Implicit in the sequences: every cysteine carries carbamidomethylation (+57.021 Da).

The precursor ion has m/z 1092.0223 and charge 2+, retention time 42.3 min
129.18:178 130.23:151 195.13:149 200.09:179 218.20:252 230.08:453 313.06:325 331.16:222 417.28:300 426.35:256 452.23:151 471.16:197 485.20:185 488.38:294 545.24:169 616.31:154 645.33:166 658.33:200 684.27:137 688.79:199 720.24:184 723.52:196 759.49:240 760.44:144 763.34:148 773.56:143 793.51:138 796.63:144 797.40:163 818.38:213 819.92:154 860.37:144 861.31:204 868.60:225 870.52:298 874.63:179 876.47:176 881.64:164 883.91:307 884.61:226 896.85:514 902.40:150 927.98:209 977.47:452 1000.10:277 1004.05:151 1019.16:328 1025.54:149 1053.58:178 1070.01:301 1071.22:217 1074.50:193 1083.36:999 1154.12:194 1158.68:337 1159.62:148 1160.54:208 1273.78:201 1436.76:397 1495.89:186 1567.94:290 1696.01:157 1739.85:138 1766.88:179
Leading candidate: TQTLTAMYDNRAEAEAAQAK, 0.99
Theoretical neutral mass: 2182.0324 Da; Bond coverage: 13 of 19; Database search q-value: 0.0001
Peaks accounted for: y1-18 at 129.18 | y2 at 218.20 | b2 at 230.08 | b3-18 at 313.06 | b3 at 331.16 | y4 at 417.28 | b4-18 at 426.35 | y5 at 488.38 | b5 at 545.24 | b6 at 616.31 | y15^2 at 819.92 | y9-18 or y16^2 at 870.52 | b16^2 at 883.91 | y18^2 at 977.47 | b19^2 at 1019.16 | b9 at 1025.54 | parent-18^2 at 1083.36 | y11 at 1158.68 | y11 iso1 at 1159.62 | y12 at 1273.78 | y13 at 1436.76 | b13 at 1495.89 | y16 at 1739.85 | b16 at 1766.88

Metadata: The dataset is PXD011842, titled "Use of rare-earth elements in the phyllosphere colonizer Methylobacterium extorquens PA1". The origin of the sample is Methylorubrum extorquens PA1. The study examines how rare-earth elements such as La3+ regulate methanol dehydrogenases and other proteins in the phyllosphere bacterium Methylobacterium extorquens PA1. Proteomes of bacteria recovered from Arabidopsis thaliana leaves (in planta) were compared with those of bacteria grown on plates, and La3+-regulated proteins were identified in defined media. Conditions of this sample: strain: PA1; material: bacterial cells; setting: in planta (Arabidopsis thaliana phyllosphere). The sample was digested using trypsin. Fragmentation by HCD; spectra measured on Orbitrap Fusion. MS2 resolution: low (0.5 m/z tolerance).